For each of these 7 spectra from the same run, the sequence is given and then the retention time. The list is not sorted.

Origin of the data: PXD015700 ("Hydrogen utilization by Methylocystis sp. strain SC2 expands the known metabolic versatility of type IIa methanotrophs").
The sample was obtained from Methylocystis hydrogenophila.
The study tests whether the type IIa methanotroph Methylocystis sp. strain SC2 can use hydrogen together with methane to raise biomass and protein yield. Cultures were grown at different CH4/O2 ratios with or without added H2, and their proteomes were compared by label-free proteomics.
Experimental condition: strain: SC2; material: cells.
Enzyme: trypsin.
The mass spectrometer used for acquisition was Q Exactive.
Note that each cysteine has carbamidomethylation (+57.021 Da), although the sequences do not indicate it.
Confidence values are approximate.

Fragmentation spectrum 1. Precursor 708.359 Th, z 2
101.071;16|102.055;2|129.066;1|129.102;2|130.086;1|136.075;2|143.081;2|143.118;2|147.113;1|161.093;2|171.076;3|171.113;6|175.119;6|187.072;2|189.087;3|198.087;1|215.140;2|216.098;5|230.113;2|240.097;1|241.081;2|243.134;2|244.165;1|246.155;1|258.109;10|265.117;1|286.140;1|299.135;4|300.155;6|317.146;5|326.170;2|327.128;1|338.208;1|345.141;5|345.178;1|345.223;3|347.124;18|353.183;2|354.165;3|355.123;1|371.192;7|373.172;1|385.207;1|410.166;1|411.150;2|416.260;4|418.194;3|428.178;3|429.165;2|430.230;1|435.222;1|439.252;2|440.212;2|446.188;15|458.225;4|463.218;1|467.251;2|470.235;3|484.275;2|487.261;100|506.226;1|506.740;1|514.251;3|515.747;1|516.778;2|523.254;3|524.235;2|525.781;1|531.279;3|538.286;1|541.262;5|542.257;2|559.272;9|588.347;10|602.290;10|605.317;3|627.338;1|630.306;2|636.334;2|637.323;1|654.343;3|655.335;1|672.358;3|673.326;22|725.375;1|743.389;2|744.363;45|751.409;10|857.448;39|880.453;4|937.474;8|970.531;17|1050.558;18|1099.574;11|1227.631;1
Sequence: TSQELLAADPGSAR
Conf.: 0.99
Fragment ions:
487.26,y5
744.36,y8
857.45,y9
673.33,y7
970.53,y10
101.07,imm(Q)
446.19,b4
1099.57,y11
602.29,y6
258.11,internal QE
559.27,b5
371.19,internal QEL
175.12,y1
345.14,internal SQE
317.15,b3
541.26,b5-H2O
216.10,internal SQ
299.14,b3-H2O
458.23,internal SQEL
428.18,b4-H2O
531.28,a5
189.09,b2
654.34,b6-H2O
470.24,y5-NH3
672.36,b6
605.32,y12-H2O++
171.08,b2-H2O
418.19,a4
215.14,internal EL-CO
161.09,a2
243.13,internal EL
102.06,imm(E)
429.17,b4-NH3
353.18,internal QEL-H2O
143.08,internal AA
484.28,internal QELL
187.07,internal AD
230.11,internal QE-CO
743.39,b7
240.10,internal QE-H2O
327.13,internal SQE-H2O
198.09,internal SQ-H2O
655.34,b6-NH3
246.16,y2
1227.63,y12
tR = 42.7 min

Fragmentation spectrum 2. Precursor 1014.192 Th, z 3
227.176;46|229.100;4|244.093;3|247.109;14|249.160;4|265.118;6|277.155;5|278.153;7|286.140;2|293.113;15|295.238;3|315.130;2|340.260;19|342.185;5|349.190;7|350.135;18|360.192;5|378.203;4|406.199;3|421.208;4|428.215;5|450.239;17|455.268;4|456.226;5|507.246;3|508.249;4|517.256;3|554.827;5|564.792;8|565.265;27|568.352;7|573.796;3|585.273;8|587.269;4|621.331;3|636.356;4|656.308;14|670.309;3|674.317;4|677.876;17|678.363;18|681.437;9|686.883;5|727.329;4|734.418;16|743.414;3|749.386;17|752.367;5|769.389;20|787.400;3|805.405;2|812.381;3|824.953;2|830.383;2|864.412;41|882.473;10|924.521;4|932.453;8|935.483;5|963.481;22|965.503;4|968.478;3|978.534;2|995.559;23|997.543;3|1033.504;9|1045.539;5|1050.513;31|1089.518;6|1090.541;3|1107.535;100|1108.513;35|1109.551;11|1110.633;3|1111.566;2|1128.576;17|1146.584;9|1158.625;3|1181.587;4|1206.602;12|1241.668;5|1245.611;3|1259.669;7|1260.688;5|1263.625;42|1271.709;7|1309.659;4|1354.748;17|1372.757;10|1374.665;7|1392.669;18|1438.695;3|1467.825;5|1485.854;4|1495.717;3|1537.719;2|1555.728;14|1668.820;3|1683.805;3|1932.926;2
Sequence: ILLPMINEAIYTLYEGVGSVDAIDTAMK
Conf.: 0.99
Fragment ions:
1107.54,y11
227.18,b2
1263.63,y13
864.41,y8
1050.51,y10
565.27,y5
995.56,b9
963.48,y9
340.26,b3
1392.67,y14
350.14,internal YEG
749.39,y7
1354.75,b12-H2O
450.24,y4
293.11,internal YE
1555.73,y15
247.11,internal YT-H2O
656.31,internal PMINEA
1206.60,y12
1372.76,b12
681.44,b6
585.27,internal PMINE
278.15,y2
1271.71,b11
349.19,y3
568.35,b5
1374.67,y14-H2O
1089.52,y11-H2O
265.12,internal YT
360.19,internal IYT-H2O
342.19,internal LPM
428.22,internal INEA
1467.83,b13-H2O
456.23,internal PMIN
277.16,internal IY
924.52,b8
455.27,internal LLPM
229.10,internal PM
249.16,internal IY-CO
378.20,internal IYT
1245.61,y13-H2O
1668.82,y16
406.20,internal LYE
244.09,internal NE
507.25,internal TLYE
315.13,internal NEA
978.53,b9-NH3
1537.72,y15-H2O
1932.93,y18
286.14,internal EGV
tR = 119.4 min

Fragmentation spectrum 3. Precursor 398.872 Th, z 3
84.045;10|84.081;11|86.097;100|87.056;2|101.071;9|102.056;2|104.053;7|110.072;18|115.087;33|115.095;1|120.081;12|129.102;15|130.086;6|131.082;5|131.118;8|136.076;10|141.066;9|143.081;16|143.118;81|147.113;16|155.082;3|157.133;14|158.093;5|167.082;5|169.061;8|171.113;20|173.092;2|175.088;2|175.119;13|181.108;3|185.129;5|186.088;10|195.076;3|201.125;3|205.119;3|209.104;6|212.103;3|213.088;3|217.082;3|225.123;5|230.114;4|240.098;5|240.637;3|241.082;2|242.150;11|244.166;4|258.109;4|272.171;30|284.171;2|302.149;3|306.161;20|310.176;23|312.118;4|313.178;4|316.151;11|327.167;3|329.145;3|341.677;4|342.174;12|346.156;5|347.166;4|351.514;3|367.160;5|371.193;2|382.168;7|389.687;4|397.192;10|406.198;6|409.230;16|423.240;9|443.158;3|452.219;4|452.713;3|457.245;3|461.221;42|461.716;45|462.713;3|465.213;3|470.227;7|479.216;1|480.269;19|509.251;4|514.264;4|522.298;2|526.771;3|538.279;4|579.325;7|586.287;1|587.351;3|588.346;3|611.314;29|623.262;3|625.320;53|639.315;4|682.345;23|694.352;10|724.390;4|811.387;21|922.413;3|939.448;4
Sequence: AAIQEAMAHPR
Conf.: 0.99
Fragment ions:
86.10,imm(L/I)
461.72,y8-NH3++
461.22,y8-H2O++
115.09,a2
272.17,y2
611.31,y5
682.35,y6
811.39,y7
306.16,y5++
480.27,y4
110.07,imm(H)
143.08,b2
409.23,y3
157.13,internal AI-CO
175.12,y1
242.15,internal IQ
397.19,y7-H2O++
84.05,imm(E-H2O)
101.07,imm(Q)
104.05,imm(M)
470.23,y8++
406.20,y7++
209.10,internal AH
158.09,y1-NH3
240.10,internal QE-H2O
185.13,internal AI
939.45,y8
258.11,internal QE
230.11,internal QE-CO
341.68,y6++
329.15,internal QEA
205.12,y3++
351.51,y9+++
240.64,y4++
526.77,y9++
922.41,y8-NH3
181.11,internal AH-CO
371.19,internal IQE
102.06,imm(E)
tR = 28.2 min

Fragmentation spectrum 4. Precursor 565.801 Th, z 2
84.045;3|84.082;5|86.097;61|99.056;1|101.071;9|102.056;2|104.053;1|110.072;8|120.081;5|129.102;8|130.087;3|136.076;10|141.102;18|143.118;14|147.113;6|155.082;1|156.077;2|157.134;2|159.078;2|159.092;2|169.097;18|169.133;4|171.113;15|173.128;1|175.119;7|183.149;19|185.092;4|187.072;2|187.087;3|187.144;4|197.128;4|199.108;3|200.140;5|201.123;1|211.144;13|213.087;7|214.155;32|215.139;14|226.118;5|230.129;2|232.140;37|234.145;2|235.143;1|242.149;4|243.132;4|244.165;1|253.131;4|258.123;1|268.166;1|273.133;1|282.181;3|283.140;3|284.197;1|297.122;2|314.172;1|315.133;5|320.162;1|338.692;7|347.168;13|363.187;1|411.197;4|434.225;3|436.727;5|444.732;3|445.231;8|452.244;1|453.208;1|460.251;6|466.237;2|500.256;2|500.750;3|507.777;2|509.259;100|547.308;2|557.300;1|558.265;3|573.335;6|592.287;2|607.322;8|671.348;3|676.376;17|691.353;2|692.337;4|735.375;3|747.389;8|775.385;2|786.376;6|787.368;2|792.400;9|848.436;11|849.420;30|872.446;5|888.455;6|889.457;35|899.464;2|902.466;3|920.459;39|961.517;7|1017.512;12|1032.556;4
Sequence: IPAGGQFLDGR
Conf.: 0.99
Fragment ions:
509.26,y10++
86.10,imm(L/I)
920.46,y9
232.14,y2
849.42,y8
183.15,a2
169.10,internal PA
141.10,internal PA-CO
211.14,b2
347.17,y3
1017.51,y10
792.40,y7
101.07,imm(Q)
607.32,y5
175.12,y1
460.25,y4
120.08,imm(F)
226.12,internal PAG
411.20,internal PAGGQ
84.05,imm(Q-NH3)
282.18,b3
735.38,y6
671.35,b7
558.27,internal PAGGQF
283.14,internal PAGG
500.75,y10-NH3++
899.46,b9
500.26,y10-H2O++
tR = 50.4 min

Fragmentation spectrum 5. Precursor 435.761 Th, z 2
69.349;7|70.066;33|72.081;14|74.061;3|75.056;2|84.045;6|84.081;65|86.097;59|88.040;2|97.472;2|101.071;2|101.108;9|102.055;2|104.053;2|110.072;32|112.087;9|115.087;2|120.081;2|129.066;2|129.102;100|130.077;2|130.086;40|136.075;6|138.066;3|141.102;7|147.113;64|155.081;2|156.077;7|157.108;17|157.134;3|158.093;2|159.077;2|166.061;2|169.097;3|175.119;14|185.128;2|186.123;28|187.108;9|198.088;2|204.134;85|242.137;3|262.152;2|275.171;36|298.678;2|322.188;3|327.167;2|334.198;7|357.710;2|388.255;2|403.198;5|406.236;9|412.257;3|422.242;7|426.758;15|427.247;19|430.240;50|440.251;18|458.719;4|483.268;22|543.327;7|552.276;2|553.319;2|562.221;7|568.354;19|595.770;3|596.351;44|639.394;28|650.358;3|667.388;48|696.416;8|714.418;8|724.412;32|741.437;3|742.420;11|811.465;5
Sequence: RPSAALAGK
Conf.: 0.99
Fragment ions:
129.10,y1-H2O
204.13,y2
84.08,imm(K-NH3)
147.11,y1
86.10,imm(L/I)
667.39,b7
596.35,b6
130.09,y1-NH3
275.17,y3
70.07,imm(P)
724.41,b8
186.12,y2-H2O
639.39,a7
483.27,b5
427.25,precursor-NH3++
568.35,a6
440.25,internal PSAAL
426.76,precursor-H2O++
101.11,imm(K)
187.11,y2-NH3
112.09,imm(R-NH3)
696.42,a8
714.42,y8
334.20,b7++
650.36,b7-NH3
157.13,internal AL-CO
242.14,b5++
129.07,internal AG
327.17,internal PSAA
101.07,internal AG-CO
185.13,internal AL
159.08,internal SA
298.68,b6++
388.26,y4
357.71,y8++
tR = 12.2 min

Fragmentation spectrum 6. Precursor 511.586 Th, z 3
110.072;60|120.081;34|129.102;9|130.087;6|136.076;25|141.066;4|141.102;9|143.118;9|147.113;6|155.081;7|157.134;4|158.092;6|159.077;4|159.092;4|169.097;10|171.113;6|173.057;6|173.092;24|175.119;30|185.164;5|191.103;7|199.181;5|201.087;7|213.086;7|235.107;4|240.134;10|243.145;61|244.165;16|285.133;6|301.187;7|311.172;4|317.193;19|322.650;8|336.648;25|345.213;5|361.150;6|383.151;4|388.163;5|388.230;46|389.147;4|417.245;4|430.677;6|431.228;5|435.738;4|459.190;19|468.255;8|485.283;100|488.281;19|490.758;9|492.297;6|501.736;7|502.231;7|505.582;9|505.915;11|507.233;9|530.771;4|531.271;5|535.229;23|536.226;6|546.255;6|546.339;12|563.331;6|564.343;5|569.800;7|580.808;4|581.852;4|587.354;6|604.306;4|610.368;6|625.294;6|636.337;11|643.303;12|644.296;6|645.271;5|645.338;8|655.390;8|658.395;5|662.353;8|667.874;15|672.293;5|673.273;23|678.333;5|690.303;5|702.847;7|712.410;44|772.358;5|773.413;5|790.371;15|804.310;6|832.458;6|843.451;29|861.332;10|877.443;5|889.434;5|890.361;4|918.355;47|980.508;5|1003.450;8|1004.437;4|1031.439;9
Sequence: QGGYFHMGGLPAAAR
Conf.: 0.99
Fragment ions:
485.28,y5
243.15,y5++
110.07,imm(H)
918.36,b9-NH3
388.23,y4
712.41,y8
120.08,imm(F)
175.12,y1
843.45,y9
136.08,imm(Y)
336.65,b6-H2O++
673.27,b6-NH3
535.23,b5-H2O
317.19,y3
459.19,b9-H2O++
505.92,precursor-NH3+++
169.10,internal PA
861.33,b8-NH3
240.13,internal PAA
490.76,y10++
505.58,precursor-H2O+++
1031.44,b10-NH3
143.12,internal GL-CO
141.10,internal PA-CO
468.26,y5-NH3
655.39,y7
702.85,y14++
158.09,a2
804.31,b7-NH3
285.13,internal FH
644.30,b13++
430.68,b8-H2O++
171.11,internal GL
672.29,b6-H2O
388.16,b4-H2O
690.30,b6
980.51,y10
383.15,internal HMGG
311.17,internal PAAA
389.15,b4-NH3
tR = 59.8 min

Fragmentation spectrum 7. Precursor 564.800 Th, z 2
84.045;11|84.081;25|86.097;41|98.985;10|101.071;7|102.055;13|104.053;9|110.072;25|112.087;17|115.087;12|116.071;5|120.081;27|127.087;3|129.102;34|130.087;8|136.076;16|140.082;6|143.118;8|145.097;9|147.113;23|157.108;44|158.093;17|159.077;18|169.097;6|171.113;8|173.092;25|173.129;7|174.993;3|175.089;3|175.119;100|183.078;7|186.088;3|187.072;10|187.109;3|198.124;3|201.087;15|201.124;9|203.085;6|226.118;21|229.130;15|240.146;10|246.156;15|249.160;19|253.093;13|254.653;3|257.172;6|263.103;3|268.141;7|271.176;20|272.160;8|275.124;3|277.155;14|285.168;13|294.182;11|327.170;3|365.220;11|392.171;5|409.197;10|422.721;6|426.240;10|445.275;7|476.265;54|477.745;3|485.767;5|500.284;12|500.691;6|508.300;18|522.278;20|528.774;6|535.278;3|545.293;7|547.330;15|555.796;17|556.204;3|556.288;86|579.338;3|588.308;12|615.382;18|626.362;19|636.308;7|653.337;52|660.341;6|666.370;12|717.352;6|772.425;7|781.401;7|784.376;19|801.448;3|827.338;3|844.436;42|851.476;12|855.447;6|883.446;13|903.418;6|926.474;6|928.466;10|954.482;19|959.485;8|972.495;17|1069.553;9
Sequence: RQPGVDMVAR
Conf.: 0.99
Fragment ions:
175.12,y1
556.29,precursor-NH3++
476.27,y4
653.34,b6
157.11,y1-H2O
844.44,y8
954.48,b9
784.38,b7
555.80,precursor-H2O++
158.09,y1-NH3
972.50,y9
112.09,imm(R-NH3)
229.13,y2-NH3
246.16,y2
883.45,b8
285.17,b2
84.05,imm(Q-NH3)
104.05,imm(M)
268.14,b2-NH3
101.07,imm(Q)
636.31,b6-NH3
422.72,y8++
257.17,a2
855.45,a8
477.75,b9++
327.17,b6++
tR = 28.4 min